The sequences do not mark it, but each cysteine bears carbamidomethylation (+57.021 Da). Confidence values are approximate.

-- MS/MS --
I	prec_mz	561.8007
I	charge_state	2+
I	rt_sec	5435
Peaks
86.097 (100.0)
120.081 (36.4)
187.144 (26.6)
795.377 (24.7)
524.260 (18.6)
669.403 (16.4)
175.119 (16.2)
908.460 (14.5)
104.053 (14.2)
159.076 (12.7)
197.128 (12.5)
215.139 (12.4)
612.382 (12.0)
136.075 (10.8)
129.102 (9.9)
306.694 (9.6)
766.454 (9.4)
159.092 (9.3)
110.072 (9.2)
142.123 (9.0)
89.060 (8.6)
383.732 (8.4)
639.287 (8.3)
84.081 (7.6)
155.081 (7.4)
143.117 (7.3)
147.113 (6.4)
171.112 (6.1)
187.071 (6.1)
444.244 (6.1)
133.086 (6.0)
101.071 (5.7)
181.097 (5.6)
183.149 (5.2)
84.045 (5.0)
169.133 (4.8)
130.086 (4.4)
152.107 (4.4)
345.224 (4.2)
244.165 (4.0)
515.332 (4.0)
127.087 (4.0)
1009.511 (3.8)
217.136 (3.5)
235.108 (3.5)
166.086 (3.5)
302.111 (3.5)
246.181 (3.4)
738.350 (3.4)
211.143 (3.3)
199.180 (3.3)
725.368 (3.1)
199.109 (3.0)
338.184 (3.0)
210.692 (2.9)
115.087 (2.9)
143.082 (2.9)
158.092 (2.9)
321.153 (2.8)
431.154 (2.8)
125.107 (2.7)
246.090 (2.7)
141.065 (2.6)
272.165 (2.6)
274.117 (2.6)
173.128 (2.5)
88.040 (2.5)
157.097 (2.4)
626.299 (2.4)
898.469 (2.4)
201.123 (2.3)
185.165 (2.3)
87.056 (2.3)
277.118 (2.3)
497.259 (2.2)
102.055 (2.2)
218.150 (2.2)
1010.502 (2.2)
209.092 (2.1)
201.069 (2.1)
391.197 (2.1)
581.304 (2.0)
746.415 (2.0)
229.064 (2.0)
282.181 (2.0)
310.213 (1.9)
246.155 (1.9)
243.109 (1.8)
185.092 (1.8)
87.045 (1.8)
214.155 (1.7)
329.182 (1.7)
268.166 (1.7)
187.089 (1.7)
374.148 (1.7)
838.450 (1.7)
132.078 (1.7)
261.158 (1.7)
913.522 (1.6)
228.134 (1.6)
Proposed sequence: LTLGVDWYR (0.99)
Modifications: none
Share of listed intensity explained: 47%
Cleavages seen: 8 of 8
Neutral mass: 1121.587 Da
Order taken from the database: none
Assignments: 86.097 [imm L/I], 88.040 [imm D], 129.102 [int GV-CO], 136.075 [imm Y], 143.117 [int LG-CO], 157.097 [int GV], 158.092 [y1-NH3], 159.092 [imm W], 171.112 [int LG], 175.119 [y1], 187.144 [a2], 197.128 [b2-H2O], 215.139 [b2], 274.117 [int DW-CO], 302.111 [int DW], 310.213 [b3-H2O], 321.153 [y2-NH3], 338.184 [y2], 524.260 [y3], 639.287 [y4], 738.350 [y5], 795.377 [y6], 908.460 [y7], 1009.511 [y8]

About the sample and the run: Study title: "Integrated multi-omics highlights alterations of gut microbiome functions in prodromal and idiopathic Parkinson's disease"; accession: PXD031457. Recorded for this sample: organism: human gut metagenome; material: feces. Digestion of the proteins employed trypsin. Instrument of acquisition: Q Exactive HF.